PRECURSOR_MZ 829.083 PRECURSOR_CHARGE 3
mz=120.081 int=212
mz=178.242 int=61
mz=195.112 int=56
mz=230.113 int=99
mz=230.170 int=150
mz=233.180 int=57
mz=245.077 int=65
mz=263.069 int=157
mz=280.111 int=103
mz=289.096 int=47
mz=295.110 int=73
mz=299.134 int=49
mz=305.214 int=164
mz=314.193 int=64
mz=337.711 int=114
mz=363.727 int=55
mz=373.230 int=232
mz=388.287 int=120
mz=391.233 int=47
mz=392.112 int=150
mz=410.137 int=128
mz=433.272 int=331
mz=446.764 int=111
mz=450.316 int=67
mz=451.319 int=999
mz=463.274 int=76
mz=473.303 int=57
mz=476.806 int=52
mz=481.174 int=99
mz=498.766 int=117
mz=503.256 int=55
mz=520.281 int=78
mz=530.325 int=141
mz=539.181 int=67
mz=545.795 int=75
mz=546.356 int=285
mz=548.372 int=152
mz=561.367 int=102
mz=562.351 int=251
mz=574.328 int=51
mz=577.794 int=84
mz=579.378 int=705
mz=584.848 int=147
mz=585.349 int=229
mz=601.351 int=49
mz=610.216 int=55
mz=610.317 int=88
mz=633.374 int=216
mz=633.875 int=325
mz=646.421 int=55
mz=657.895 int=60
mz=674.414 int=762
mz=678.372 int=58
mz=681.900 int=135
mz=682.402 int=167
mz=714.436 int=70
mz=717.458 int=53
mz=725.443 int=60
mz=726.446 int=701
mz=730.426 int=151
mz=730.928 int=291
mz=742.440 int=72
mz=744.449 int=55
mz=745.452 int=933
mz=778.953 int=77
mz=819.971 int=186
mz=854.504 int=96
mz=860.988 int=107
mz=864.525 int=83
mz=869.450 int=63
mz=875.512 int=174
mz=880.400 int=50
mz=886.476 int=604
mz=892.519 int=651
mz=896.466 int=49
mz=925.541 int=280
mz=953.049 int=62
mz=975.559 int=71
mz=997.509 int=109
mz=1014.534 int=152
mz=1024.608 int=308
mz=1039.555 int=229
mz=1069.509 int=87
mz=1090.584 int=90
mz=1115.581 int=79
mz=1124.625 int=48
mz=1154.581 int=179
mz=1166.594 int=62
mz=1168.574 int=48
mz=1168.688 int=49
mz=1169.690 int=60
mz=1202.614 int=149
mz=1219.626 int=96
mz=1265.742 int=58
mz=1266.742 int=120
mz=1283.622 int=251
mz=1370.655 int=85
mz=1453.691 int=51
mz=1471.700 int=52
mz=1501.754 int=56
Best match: (tmtpro)-QLQAFM(ox)DESTQC(cam)FQK(tmtpro), probability 99%
Elemental formula: C95[13C]14H171N23[15N]4O34S2
Calculated monoisotopic mass: 2484.2274 Da
Explained intensity: 60%
Protein: Kinetochore-associated protein DSN1 homolog (DSN1, Q9H410)
Protein positions: 301-315
Species: Homo sapiens
Precursor neutral mass: 2484.227 Da
Labelled peaks:
y_1	451.319
y_2	579.378
y_3	726.446
y_3++	363.727
y_4	886.476
y_5	1014.534
y_6	1115.581
y_7	1202.614
b_1	433.272
b_2	546.356
b_3	674.414
b_4	745.452
b_5	892.519
b_6	1039.555
b_7	1154.581
b_8	1283.622
b_9	1370.655
b_10	1471.700
y_2-H2O	561.367
y_2-NH3	562.351
y_4-NH3	869.450
y_5-NH3	997.509
b_6-CH4SO	975.559
b_7-CH4SO	1090.584
b_8-CH4SO	1219.626
b_10-H2O	1453.691
a_3	646.421
a_4	717.458
a_5	864.525
TQ internal	230.113
DE internal	245.077
M(ox)D internal	263.069
QC(cam) internal	289.096
FM(ox) internal	295.110
M(ox)DE internal	392.112
FM(ox)D internal	410.137
AFM(ox)D internal	481.174
FM(ox)DE internal	539.181
imm(F)	120.081
cleaved tag	305.214

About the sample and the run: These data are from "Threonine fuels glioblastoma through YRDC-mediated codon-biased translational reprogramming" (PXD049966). Organism: Homo sapiens. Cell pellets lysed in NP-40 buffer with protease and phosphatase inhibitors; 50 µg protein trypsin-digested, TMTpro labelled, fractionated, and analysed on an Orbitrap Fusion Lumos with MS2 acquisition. Experimental condition: strain: GSC456; material: glioblastoma stem cells; health: glioblastoma; fraction: 04. Digestion was done with trypsin. Which instrument and fragmentation? Orbitrap Fusion Lumos and HCD.